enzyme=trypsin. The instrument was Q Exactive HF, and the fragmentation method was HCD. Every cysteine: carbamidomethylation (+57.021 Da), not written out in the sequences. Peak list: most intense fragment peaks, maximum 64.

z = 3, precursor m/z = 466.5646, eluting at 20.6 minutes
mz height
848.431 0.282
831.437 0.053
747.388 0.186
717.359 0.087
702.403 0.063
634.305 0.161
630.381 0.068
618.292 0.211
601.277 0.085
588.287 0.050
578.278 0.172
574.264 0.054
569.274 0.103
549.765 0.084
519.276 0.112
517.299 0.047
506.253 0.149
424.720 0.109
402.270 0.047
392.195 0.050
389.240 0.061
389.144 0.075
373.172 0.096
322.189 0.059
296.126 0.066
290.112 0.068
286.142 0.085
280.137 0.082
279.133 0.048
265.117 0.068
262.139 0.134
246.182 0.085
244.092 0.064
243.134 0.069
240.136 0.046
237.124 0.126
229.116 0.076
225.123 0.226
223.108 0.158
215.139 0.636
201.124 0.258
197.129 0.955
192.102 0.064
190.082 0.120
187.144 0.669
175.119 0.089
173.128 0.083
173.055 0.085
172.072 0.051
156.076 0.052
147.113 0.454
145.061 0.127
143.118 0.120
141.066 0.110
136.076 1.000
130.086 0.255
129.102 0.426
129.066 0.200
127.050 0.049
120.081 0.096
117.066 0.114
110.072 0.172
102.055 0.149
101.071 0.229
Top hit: ELGSYTLDKEDK
Certainty: firm, 99%
Runners-up: none in contention
Modifications: none | Formula: C60H96N14O24 | Backbone bonds with an ion: 9 of 11 | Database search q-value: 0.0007
Marked peaks: 136.076 (imm(Y)), 215.139 (a2), 147.113 (y1), 129.102 (y1-H2O), 848.431 (y7), 201.124 (int. LD-CO), 130.086 (y1-NH3), 225.123 (b2-H2O), 747.388 (y6), 578.278 (y10(2+)), 634.305 (y5), 506.253 (y8(2+)), 102.055 (a1), 262.139 (y2), 145.061 (int. GS), 237.124 (int. YT-CO), 117.066 (int. GS-CO), 519.276 (y4), 424.720 (y7(2+)), 569.274 (y10-H2O(2+)), 373.172 (y3-H2O), 549.765 (y9(2+)), 229.116 (int. LD), 243.134 (b2), 265.117 (int. YT), 127.050 (int. GS-H2O)